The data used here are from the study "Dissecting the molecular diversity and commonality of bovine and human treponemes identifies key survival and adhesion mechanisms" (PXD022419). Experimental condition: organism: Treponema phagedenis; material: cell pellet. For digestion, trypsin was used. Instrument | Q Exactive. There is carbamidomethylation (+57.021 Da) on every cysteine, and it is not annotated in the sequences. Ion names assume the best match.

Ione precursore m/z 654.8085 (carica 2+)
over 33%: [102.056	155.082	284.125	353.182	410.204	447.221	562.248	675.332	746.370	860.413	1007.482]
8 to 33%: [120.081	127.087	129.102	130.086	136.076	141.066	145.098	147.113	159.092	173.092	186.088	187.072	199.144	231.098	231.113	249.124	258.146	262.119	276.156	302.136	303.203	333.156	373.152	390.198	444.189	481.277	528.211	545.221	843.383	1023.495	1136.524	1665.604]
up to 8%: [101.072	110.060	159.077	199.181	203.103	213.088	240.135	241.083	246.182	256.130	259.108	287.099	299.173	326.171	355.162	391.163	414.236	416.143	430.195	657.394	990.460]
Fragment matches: 147.113 y1+, 276.156 y2+, 390.198 y3+, 447.221 y4+, 562.248 y5+, 675.332 y6+, 746.370 y7+, 860.413 y8+, 1007.482 y9+, 1136.524 y10+, 173.092 b2+, 302.136 b3+, 129.102 y1-H2O+, 130.086 y1-NH3+, 258.146 y2-H2O+, 430.195 y4-NH3+, 545.221 y5-NH3+, 843.383 y8-NH3+, 990.460 y9-NH3+, 155.082 b2-H2O+, 284.125 b3-H2O+, 145.098 a2+, 186.088 NA internal, 203.103 TE-CO internal, 213.088 TE-H2O internal, 231.098 TE internal, 262.119 FN internal, 287.099 N[+0.9840]GN internal, 299.173 NAI internal, 333.156 FNA internal, 373.152 EFN-H2O internal, 391.163 EFN internal, 416.143 N[+0.9840]GNE internal, 102.056 E immonium, 120.081 F immonium
Rank 1: ATEFNAIN[+0.9840]GNEK
Confidence: 99%
Not ruled out: none
Modified residues: deamidation on N8
Formula: C55H85N15O22
Monoisotopic mass: 1307.5994 Da
Precursor error: +2.4 ppm
Intensity explained: 69%
Cleavages seen: 10 of 11
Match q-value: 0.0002
Protein: Uncharacterized protein (FUT82_05430, A0A0B7GX56)